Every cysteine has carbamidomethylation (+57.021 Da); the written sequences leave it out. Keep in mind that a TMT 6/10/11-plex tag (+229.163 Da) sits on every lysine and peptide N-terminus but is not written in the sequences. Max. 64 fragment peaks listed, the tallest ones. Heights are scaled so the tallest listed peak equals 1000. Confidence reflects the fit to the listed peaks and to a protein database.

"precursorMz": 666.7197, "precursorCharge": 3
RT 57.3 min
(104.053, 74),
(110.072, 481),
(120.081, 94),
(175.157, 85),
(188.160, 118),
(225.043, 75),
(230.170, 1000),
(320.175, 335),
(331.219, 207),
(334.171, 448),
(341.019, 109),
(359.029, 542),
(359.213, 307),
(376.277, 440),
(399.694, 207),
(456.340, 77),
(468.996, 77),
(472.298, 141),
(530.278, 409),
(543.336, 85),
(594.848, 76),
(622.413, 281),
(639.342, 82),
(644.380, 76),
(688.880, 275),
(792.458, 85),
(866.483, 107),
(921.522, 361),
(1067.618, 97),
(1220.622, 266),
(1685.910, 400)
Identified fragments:
mz,ion
230.17,tag ion
376.28,y1
359.21,b1
622.41,y3
688.88,b8²⁺
331.22,a1
472.30,b2
866.48,y5
120.08,immonium F
543.34,b3
644.38,b4
104.05,immonium M
Proposed peptide: ELATMKEDFVK, probability 99%
Modified residues: only the fixed ones | Calculated mass: 1997.1476 Da | Order not shown by the fragments: M5-K6, E7-D8, F9-V10

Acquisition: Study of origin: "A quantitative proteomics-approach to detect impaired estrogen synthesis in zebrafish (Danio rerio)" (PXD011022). The sample originates from Danio rerio. Recorded for this sample: material: liver; time: 21 days exposure. The digest was prepared with trypsin. Instrument used: Q Exactive.